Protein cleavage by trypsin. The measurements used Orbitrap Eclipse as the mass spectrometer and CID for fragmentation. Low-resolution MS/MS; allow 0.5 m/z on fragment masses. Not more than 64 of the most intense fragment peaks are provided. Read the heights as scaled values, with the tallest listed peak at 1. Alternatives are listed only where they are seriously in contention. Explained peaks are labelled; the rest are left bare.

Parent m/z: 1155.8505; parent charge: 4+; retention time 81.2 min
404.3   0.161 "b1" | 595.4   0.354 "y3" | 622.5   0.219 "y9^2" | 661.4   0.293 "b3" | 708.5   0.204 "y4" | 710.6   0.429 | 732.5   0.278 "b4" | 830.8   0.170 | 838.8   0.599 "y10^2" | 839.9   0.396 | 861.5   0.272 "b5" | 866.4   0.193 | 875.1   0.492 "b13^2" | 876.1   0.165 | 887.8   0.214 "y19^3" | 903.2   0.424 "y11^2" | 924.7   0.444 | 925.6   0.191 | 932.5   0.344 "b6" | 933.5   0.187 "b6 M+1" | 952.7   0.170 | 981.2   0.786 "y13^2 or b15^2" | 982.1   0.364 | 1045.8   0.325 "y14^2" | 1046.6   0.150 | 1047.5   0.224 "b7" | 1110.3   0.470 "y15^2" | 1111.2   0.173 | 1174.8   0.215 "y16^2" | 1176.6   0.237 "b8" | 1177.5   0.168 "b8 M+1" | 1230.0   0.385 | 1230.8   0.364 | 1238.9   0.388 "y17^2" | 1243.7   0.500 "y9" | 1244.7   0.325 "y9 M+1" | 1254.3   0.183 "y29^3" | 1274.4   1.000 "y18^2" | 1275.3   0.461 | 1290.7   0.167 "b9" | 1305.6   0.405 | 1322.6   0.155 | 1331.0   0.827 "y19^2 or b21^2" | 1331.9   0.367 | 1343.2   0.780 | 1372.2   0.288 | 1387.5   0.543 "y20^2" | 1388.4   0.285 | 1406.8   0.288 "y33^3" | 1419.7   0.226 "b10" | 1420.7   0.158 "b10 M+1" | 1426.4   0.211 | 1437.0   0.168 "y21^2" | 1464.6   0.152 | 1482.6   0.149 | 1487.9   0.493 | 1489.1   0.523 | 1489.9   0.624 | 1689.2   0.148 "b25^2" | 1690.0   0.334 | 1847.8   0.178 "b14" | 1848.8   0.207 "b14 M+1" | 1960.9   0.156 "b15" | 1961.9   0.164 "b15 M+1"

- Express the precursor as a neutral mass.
  Neutral mass = 4 × (m/z − 1.00728) = 4619.373 Da.

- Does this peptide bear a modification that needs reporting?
  Yes, it is modified: a TMTpro tag on the N-terminus, a TMTpro tag on K25 and a TMTpro tag on K34.

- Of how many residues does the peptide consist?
  The peptide has 34 residues.

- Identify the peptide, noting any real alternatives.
  - (+304.21)-VAWAEADENEEEAVILAQEEEGVEK(+304.21)PAETHLSGK(+304.21) | 0.99

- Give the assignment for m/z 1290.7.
  The peak at m/z 1290.7 is the ion b9, which here means the first 9 residues (VAWAEADEN), charge 1+.

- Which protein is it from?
  DDRGK domain-containing protein 1 (DDRGK1, Q96HY6), residues 83 to 116.